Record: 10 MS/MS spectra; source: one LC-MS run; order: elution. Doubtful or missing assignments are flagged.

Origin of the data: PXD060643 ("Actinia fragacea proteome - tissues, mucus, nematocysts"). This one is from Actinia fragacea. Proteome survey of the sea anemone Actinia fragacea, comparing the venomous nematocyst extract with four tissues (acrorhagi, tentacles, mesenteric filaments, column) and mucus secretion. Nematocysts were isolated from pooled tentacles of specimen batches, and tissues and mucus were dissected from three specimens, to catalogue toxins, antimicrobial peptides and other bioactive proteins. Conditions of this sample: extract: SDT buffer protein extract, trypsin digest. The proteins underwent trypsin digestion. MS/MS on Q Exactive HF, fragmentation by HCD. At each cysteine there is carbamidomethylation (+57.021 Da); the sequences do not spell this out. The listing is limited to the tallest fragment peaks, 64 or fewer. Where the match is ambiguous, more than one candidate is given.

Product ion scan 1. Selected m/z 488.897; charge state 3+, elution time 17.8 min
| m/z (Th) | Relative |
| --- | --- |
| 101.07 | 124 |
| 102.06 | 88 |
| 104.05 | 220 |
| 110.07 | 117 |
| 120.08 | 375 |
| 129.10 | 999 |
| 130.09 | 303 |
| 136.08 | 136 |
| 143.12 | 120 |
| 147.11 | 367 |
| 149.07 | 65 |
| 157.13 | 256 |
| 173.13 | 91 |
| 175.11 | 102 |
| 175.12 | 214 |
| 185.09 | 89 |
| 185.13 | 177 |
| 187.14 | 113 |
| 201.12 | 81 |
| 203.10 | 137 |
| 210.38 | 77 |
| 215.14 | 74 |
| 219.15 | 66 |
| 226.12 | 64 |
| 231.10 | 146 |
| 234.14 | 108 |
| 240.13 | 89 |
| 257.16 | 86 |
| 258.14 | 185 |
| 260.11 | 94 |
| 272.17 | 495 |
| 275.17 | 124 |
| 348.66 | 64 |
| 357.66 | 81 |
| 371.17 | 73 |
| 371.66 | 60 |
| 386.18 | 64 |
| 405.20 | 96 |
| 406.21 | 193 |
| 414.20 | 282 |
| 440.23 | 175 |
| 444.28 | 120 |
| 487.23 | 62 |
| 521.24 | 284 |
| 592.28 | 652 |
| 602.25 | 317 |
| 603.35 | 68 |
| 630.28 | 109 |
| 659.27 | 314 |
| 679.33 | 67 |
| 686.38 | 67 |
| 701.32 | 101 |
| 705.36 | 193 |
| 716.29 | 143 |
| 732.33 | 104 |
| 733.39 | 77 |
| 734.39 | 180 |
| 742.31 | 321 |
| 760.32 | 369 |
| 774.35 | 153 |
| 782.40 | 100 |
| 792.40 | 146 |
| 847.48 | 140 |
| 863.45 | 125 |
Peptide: no confident match

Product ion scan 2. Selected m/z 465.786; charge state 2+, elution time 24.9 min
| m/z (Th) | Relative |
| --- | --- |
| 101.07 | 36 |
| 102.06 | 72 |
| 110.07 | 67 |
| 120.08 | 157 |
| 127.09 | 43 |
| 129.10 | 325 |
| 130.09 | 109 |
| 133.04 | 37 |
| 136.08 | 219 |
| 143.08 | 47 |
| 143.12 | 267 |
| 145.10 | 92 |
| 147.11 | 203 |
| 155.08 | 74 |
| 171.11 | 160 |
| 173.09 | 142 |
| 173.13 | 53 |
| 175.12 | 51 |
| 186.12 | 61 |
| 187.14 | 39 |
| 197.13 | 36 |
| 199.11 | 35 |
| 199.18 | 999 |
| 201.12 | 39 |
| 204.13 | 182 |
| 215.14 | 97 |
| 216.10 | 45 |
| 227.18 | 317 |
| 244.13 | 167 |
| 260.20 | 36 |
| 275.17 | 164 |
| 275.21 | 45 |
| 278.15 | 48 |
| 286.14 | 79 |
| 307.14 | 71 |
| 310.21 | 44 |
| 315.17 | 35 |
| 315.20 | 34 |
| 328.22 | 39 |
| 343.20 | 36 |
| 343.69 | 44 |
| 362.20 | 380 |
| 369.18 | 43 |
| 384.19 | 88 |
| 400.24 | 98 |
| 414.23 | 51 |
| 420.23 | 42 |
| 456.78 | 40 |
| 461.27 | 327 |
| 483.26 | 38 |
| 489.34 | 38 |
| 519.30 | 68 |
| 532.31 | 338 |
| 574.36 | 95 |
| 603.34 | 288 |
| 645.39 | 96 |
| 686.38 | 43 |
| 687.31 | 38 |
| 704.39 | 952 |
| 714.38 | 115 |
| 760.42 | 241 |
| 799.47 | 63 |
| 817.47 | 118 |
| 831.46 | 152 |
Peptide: LLTAAVSAGK
Certainty: 99%
Bonds covered: 9 of 9
Fragment ions: 129.10 y1-18, 130.09 y1-17, 143.08 int(AA), 143.12 int(AV-28), 145.10 int(TA-28), 147.11 y1, 155.08 int(TA-18), 171.11 int(AV), 173.09 int(TA), 186.12 y2-18, 187.14 int(LT-28), 197.13 int(LT-18), 199.18 a2, 204.13 y2, 215.14 int(LT), 216.10 int(SAG), 227.18 b2, 244.13 int(TAA), 275.17 y3, 310.21 b3-18, 315.17 int(VSAG), 328.22 b3, 343.20 int(TAAV), 343.69 y8-18(2+), 362.20 y4, 400.24 y9-18(2+), 456.78 p-18(2+), 461.27 y5, 532.31 y6, 603.34 y7, 686.38 y8-18, 704.39 y8, 799.47 y9-18, 817.47 y9

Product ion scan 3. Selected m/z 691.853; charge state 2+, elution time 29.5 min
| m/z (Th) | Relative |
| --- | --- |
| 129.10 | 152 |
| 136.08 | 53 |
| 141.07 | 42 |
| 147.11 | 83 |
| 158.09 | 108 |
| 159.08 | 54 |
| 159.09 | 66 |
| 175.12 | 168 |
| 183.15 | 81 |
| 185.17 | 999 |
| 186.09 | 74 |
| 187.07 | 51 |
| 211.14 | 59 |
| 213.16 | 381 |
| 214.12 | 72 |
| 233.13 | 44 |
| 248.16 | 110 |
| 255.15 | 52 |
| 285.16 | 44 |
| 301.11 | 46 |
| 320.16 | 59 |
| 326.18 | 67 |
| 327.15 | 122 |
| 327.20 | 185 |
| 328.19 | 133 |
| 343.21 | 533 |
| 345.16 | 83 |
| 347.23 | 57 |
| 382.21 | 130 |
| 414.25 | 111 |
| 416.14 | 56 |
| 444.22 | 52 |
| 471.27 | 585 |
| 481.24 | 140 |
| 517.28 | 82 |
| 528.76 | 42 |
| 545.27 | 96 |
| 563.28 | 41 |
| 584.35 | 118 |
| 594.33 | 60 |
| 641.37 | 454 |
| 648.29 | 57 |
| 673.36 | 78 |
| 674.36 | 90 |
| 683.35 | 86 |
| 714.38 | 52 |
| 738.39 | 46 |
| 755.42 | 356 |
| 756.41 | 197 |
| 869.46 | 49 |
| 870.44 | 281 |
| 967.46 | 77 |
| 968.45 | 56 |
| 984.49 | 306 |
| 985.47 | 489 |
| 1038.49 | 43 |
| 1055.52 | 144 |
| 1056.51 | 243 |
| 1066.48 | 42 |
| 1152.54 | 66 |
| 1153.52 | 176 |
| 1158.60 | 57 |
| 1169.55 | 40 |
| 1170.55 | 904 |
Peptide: LVNAN(deam)DNGLGAPAR
Certainty: 85%
Close rivals: LVN(deam)ANDNGLGAPAR [10%]
Too few site-determining ions to place the modification firmly.
Bonds covered: 11 of 13
Fragment ions for the leading candidate: 158.09 y1-17, 159.08 int(AN(deam)-28), 175.12 y1, 185.17 a2, 186.09 int(NA), 187.07 int(AN(deam)), 213.16 b2, 214.12 int(VN), 285.16 int(VNA), 301.11 int(NAN(deam)), 326.18 y3-17, 327.20 b3, 343.21 y3, 414.25 y4, 416.14 int(NAN(deam)D), 471.27 y5, 528.76 y11(2+), 584.35 y6, 641.37 y7, 738.39 y8-17, 755.42 y8, 870.44 y9, 967.46 y10-18, 968.45 y10-17, 985.47 y10, 1038.49 y11-18, 1056.51 y11, 1152.54 y12-18, 1153.52 y12-17, 1170.55 y12

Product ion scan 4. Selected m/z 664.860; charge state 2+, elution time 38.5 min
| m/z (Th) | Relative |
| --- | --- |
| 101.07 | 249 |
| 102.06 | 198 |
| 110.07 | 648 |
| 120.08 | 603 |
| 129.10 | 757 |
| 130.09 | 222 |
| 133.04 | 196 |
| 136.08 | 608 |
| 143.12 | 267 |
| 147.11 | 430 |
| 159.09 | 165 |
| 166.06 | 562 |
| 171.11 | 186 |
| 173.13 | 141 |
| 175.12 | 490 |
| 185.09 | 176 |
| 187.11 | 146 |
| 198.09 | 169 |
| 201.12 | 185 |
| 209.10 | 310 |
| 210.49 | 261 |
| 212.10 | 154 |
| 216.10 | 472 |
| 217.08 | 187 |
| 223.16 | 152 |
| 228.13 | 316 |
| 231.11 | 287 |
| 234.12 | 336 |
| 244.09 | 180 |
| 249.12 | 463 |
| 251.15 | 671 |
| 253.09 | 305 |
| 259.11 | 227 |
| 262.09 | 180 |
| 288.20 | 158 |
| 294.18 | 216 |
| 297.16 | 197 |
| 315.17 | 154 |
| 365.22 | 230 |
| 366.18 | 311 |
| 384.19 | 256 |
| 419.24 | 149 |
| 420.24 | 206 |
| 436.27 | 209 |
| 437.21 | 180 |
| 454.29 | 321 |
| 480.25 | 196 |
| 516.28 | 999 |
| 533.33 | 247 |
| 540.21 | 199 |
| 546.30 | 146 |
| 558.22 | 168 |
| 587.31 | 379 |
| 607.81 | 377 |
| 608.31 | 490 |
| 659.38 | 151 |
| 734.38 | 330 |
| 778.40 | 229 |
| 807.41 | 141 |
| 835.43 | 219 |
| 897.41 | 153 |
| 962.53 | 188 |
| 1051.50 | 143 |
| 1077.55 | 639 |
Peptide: IHDALAQVDAFK as its M+1 isotope
Certainty: 99%
Bonds covered: 9 of 11
Fragment ions: 101.07 immonium Q, 110.07 immonium H, 120.08 immonium F, 129.10 y1-18, 130.09 y1-17, 147.11 y1, 223.16 a2, 251.15 b2, 294.18 y2, 365.22 y3, 366.18 b3, 437.21 b4, 480.25 y4, 607.81 y11(2+), 608.31 y11(2+) 13C, 778.40 y7, 962.53 y9, 1077.55 y10

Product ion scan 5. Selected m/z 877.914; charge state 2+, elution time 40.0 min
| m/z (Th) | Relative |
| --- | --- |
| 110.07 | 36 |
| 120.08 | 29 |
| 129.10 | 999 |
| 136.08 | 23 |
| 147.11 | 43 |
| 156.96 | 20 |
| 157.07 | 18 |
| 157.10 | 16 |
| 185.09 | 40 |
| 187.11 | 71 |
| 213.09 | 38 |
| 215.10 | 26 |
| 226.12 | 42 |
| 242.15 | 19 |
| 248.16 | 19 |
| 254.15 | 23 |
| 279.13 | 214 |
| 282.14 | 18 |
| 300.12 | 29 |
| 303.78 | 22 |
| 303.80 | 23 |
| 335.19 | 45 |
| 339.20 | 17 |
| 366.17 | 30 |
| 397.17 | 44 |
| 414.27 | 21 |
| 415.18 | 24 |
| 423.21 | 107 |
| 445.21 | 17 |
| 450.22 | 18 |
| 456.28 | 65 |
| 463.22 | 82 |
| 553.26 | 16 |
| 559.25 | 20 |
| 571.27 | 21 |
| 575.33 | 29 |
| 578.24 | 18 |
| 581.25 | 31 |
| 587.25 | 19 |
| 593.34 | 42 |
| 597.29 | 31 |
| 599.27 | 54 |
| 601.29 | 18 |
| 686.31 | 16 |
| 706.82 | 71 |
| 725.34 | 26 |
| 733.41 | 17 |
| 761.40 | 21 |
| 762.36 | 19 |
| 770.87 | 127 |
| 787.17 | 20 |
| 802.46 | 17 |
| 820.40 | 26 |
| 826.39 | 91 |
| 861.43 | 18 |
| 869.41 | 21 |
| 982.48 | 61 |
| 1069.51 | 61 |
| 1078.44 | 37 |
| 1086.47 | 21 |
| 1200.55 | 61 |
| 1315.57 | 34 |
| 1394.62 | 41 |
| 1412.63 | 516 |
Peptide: DVKPDMSGVTQFDSTK
Certainty: 99%
Bonds covered: 14 of 15
Fragment ions: 120.08 immonium F, 129.10 y1-18, 147.11 y1, 187.11 a2, 215.10 b2, 248.16 y2, 335.19 y3, 450.22 y4, 571.27 b11-17(2+), 587.25 int(PDMSGV), 597.29 y5, 686.31 b6, 706.82 y13(2+), 725.34 y6, 762.36 y14-17(2+), 770.87 y14(2+), 820.40 y15(2+), 826.39 y7, 869.41 p-17(2+), 982.48 y9, 1069.51 y10, 1200.55 y11, 1315.57 y12, 1394.62 y13-18, 1412.63 y13

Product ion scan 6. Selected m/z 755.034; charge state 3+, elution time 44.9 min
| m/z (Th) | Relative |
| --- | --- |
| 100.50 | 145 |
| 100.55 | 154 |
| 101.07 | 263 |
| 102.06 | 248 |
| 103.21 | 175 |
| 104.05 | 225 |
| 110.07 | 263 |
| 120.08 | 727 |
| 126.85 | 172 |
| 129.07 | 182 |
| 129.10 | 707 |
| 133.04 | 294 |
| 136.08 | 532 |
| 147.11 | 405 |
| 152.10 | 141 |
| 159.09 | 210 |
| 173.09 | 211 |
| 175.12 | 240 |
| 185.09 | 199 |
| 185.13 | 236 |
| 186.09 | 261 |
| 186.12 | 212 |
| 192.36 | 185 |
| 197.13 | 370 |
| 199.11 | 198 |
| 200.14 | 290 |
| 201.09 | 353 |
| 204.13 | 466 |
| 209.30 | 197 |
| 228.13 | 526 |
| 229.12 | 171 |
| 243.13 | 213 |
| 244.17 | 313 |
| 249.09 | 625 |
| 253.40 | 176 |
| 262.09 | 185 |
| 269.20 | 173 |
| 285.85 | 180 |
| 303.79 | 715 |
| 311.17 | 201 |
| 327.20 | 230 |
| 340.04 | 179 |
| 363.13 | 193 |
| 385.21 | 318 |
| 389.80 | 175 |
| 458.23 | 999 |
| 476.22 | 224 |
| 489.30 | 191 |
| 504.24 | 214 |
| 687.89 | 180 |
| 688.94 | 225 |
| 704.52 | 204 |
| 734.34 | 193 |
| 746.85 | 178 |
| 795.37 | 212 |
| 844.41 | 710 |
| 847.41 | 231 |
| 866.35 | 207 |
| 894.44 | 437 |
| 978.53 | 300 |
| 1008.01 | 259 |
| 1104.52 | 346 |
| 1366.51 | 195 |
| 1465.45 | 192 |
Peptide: M(ox)TNLVVQEN(deam)IEQLDKDGDGK
Certainty: 50%
Close rivals: M(ox)TNLVVQ(deam)ENIEQLDKDGDGK [30%]
Too few site-determining ions to place the modification firmly.
Fragment ions for the leading candidate: 101.07 immonium Q, 102.06 immonium E, 104.05 immonium M, 129.10 y1-18, 147.11 y1, 185.09 b2-64, 186.12 y2-18, 204.13 y2, 249.09 b2, 327.20 int(NLV), 363.13 b3, 476.22 b4, 734.34 y7, 795.37 y14(2+), 847.41 y8, 894.44 y16(2+), 1008.01 y18(2+), 1104.52 y10

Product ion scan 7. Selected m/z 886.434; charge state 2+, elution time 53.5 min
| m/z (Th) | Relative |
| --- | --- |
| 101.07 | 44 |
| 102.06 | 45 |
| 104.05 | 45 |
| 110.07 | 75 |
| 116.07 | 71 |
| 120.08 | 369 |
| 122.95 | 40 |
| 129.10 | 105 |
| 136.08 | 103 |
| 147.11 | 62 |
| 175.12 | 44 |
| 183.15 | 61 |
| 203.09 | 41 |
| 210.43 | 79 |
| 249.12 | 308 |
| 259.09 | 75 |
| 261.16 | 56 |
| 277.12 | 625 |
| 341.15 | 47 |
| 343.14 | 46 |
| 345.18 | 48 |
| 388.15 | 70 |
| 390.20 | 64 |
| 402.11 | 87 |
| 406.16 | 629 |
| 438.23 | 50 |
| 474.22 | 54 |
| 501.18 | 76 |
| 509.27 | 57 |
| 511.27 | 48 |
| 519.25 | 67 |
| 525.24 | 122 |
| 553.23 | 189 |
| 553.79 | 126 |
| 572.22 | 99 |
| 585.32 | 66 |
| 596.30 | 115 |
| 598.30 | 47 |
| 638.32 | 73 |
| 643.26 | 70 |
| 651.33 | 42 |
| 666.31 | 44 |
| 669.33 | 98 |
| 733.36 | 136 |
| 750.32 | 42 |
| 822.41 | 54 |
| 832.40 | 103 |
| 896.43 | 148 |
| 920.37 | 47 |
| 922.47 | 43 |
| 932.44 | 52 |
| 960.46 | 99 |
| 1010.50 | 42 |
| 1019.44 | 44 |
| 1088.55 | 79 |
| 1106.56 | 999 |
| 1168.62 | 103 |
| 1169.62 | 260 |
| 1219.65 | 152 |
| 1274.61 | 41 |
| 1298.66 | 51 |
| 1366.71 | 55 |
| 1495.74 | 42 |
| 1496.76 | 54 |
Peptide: FEEFLPIYHSAYQK
Certainty: 90%
Bonds covered: 10 of 13
Fragment ions: 101.07 immonium Q, 102.06 immonium E, 110.07 immonium H, 120.08 immonium F, 129.10 y1-18, 136.08 immonium Y, 147.11 y1, 249.12 a2, 259.09 int(EE), 261.16 int(FL), 277.12 b2, 388.15 b3-18, 390.20 int(EFL), 406.16 b3, 438.23 y3, 509.27 y4, 511.27 int(PIYH), 519.25 int(EEFL), 525.24 a4, 553.23 b4, 553.79 y9(2+), 596.30 y5, 598.30 int(PIYHS), 638.32 a5, 666.31 b5, 669.33 int(PIYHSA), 733.36 y6, 896.43 y7, 1088.55 y9-18, 1106.56 y9, 1219.65 y10, 1366.71 y11, 1495.74 y12, 1496.76 y12 13C

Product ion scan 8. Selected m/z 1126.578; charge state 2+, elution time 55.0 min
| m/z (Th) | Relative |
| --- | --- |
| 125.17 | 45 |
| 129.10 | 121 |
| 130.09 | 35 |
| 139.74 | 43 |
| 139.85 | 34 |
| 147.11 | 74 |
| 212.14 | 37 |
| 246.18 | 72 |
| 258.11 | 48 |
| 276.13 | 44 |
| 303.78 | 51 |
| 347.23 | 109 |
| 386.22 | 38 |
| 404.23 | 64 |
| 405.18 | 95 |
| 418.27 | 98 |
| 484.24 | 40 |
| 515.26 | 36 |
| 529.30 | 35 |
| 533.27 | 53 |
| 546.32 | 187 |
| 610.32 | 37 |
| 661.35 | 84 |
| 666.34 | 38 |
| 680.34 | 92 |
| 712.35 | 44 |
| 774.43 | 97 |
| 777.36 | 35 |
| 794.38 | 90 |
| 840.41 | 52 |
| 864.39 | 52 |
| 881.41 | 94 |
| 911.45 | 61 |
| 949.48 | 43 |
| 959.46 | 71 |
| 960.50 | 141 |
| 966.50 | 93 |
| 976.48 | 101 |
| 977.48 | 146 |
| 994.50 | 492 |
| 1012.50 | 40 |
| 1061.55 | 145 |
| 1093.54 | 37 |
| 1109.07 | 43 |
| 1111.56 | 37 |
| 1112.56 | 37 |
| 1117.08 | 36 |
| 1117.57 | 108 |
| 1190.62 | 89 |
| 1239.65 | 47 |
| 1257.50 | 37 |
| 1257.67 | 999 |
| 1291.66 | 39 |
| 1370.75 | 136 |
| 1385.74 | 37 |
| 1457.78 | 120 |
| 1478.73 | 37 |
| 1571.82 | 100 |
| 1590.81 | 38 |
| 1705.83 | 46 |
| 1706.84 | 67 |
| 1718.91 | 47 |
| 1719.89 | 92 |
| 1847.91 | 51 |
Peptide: KFQEFNSLPVTGELDQATVK as its M+1 isotope
Certainty: 90%
Bonds covered: 15 of 19
Fragment ions: 129.10 y1-18, 130.09 y1-17, 147.11 y1, 246.18 y2, 258.11 int(QE), 276.13 int(FQ), 347.23 y3, 386.22 b3-18, 404.23 b3, 405.18 int(FQE), 418.27 y4, 484.24 int(PVTGE), 515.26 b4-18, 529.30 y5-17, 533.27 b4, 546.32 y5, 661.35 y6, 666.34 b12-17(2+), 680.34 b5, 774.43 y7, 777.36 b6-17, 794.38 b6, 864.39 b7-17, 881.41 b7, 960.50 y9, 966.50 a8, 976.48 b8-18, 977.48 b8-17, 994.50 b8, 1061.55 y10, 1117.08 p-18(2+), 1117.57 p-17(2+), 1190.62 b10, 1239.65 y12-18, 1257.67 y12, 1291.66 b11, 1370.75 y13, 1457.78 y14, 1571.82 y15, 1590.81 b14, 1705.83 b15, 1706.84 b15 13C, 1718.91 y16, 1847.91 y17

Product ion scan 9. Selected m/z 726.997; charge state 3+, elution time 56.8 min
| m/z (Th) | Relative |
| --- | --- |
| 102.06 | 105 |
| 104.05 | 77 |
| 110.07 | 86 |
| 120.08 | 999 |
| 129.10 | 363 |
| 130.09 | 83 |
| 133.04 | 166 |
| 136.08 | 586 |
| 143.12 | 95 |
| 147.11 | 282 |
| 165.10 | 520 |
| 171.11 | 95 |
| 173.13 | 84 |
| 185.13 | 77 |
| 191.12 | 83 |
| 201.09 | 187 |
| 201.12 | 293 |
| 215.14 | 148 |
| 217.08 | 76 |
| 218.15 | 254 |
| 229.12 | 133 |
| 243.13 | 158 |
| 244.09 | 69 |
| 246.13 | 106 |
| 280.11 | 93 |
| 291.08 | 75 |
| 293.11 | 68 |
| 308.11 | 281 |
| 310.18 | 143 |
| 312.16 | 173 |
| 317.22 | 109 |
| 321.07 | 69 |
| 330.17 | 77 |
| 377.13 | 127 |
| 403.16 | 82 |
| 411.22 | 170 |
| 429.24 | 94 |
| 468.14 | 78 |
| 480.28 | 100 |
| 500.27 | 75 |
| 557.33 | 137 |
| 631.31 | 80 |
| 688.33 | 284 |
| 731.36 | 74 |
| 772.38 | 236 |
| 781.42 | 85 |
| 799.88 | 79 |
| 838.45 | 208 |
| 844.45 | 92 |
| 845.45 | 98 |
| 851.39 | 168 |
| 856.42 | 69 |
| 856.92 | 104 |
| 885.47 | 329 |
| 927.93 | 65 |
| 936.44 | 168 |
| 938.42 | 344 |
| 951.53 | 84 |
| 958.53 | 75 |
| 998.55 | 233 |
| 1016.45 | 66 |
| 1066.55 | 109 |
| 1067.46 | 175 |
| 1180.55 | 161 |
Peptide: FCCLECDKDLGGMLYVAK
Certainty: 99%
Bonds covered: 12 of 17
Fragment ions: 102.06 immonium E, 104.05 immonium M, 120.08 immonium F, 129.10 y1-18, 130.09 y1-17, 133.04 immonium C(cam), 136.08 immonium Y, 147.11 y1, 201.12 y2-17, 218.15 y2, 280.11 a2, 308.11 b2, 317.22 y3, 403.16 int(CLE), 468.14 b3, 480.28 y4, 781.42 y7, 799.88 y14(2+), 838.45 y8, 856.42 y15(2+), 856.92 y15(2+) 13C, 927.93 y16-17(2+), 936.44 y16(2+), 951.53 y9, 1016.45 y17(2+), 1066.55 y10

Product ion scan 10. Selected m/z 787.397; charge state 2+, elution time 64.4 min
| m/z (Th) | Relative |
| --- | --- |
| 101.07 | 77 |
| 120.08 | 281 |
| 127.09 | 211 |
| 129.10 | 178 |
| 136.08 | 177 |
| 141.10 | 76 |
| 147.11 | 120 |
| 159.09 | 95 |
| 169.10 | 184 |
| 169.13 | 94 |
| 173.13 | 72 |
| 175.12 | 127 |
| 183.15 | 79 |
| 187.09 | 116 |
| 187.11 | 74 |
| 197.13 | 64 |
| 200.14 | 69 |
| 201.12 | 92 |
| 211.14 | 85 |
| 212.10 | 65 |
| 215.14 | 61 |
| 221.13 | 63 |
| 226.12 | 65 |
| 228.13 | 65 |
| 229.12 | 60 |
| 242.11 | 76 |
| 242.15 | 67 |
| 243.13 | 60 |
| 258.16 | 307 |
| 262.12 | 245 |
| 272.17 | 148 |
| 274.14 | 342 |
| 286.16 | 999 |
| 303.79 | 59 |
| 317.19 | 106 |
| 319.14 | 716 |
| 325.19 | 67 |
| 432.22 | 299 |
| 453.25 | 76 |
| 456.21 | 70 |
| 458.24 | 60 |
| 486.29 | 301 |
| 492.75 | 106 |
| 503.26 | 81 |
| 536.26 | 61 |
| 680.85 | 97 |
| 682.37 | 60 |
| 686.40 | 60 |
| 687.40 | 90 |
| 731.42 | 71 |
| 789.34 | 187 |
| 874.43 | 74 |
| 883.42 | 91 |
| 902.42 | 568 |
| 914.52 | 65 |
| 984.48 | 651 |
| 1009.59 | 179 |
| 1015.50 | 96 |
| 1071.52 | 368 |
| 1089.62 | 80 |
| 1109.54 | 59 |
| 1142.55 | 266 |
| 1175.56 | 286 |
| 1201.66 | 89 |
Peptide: (carb)-AFGLASPGNNGLDAAR
Certainty: 80%
Fragment ions: 120.08 immonium F, 175.12 y1, 242.11 int(SPG), 242.15 int(GLA), 262.12 b2, 317.19 y3, 319.14 b3, 432.22 b4, 492.75 y10(2+), 503.26 b5, 536.26 y11(2+), 984.48 y10, 1071.52 y11, 1142.55 b12